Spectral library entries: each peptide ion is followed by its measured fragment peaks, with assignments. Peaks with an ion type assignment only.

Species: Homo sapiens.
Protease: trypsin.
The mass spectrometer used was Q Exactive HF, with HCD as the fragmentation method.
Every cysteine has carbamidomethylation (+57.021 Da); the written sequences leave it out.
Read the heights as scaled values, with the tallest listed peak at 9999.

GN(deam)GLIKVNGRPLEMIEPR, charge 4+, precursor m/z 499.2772
143.118 (1319) (int. GL-CO)
145.062 (440) (a(2))
171.113 (749) (int. GL)
173.055 (2356) (b(2))
175.119 (1315) (y(1))
242.186 (770) (int. IK)
255.144 (842) (y(2)-NH3)
272.172 (9999) (y(2))
286.140 (633) (int. N(deam)GL)
401.214 (1970) (y(3))
513.619 (1900) (y(13)^3)
514.295 (2450) (y(4))
551.310 (1385) (y(14)^3)
551.648 (1662) (y(14)^3 isotope)
599.325 (1185) (y(10)^2)
608.020 (2309) (y(16)^3)
608.351 (3938) (y(16)^3 isotope)
645.340 (1166) (y(5))
656.345 (4384) (y(11)^2)
666.375 (883) (b(7)-NH3)
675.381 (1533) (b(13)^2)
705.878 (8139) (y(12)^2)
731.897 (782) (b(14)-H2O^2)
740.903 (806) (b(14)^2)
769.924 (3850) (y(13)^2)
826.467 (1241) (y(14)^2)
984.520 (923) (y(8))
Probability: 0.95